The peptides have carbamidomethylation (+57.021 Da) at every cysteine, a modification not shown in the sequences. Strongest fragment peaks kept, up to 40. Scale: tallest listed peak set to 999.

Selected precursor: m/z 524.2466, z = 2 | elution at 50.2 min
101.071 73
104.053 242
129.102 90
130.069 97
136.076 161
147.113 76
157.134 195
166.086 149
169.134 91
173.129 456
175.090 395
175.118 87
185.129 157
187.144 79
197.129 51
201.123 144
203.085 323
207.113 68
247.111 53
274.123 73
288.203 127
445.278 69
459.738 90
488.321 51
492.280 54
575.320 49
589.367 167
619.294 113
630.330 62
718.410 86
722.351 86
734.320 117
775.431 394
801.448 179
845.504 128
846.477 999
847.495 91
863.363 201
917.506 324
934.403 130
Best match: LAEDGWNSR
Assignment confidence: secure
Lower-ranked matches: none
Formula: C44H66N14O16 | Calculated mass: 1046.4781 Da | Precursor mass error: +0.5 ppm | Share of listed intensity explained: 15% | Precursor neutral mass: 1046.479 Da
Explained peaks: 863.363 y7; 157.134 a2; 185.129 b2; 934.403 y8; 734.320 y6; 619.294 y5; 175.118 y1
Likely interfering peptide: MAAGETTVIR, 2+, precursor 524.78. Ions: 203.085 b2; 274.123 b3; 288.203 y2; 488.321 y4; 589.367 y5; 718.410 y6; 775.431 y7; 917.506 y9

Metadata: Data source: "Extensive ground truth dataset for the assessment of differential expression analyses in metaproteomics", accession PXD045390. A ground-truth metaproteomics dataset built to benchmark statistical methods for differential protein abundance. Six microbes were grown in biological quadruplicate under one or two conditions (temperature, light, medium, or closely related strains) and their peptides were mixed at defined ratios into three background matrices (mouse feces, sterile corn root, gnotobiotic mouse feces), giving 13 mixes of different complexity in quadruplicate; pure cultures were also measured. Cleaved with trypsin. MS/MS on Orbitrap Exploris 480, fragmentation by HCD.